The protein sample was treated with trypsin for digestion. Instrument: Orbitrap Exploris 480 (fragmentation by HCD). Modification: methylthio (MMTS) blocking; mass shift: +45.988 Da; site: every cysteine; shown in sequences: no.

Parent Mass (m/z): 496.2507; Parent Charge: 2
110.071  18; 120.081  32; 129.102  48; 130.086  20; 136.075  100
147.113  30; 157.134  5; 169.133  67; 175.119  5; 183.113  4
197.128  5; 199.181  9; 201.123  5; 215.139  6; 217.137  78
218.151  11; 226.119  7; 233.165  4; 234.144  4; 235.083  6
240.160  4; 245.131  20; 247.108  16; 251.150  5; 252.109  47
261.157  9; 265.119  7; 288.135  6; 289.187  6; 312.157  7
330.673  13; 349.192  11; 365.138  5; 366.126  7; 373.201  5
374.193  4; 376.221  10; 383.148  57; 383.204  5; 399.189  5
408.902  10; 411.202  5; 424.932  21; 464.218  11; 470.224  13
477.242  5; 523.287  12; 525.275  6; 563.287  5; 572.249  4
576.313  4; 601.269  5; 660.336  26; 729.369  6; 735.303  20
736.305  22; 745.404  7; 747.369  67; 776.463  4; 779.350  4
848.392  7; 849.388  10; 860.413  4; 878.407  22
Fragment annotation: 147.113 -> y1, 349.192 -> y3, 464.218 -> y4, 563.287 -> y5, 660.336 -> y6, 330.673 -> y6^2+, 747.369 -> y7, 374.193 -> y7^2+, 878.407 -> y8, 245.131 -> b2, 129.102 -> y1-18, 130.086 -> y1-17, 729.369 -> y7-18, 860.413 -> y8-18, 411.202 -> b4-18, 217.137 -> a2, 312.157 -> int(PVD), 399.189 -> int(SPVD)
First choice: IMSPVDAMK
Posterior probability: 99%
Modifications: none
Calculated mass: 990.4878 Da
Precursor mass error: -1.0 ppm
Explained intensity: 38%
Backbone bonds with an ion: 7 of 8
Neutral mass: 990.487 Da
Order not fixed by the main ion series: A7-M8
Further peaks fit a co-eluting peptide: YNREGDLLFSAAK (3+), giving 218.151 -> y2, 289.187 -> y3, 376.221 -> y4, 523.287 -> y5, 735.303 -> b6, 848.392 -> b7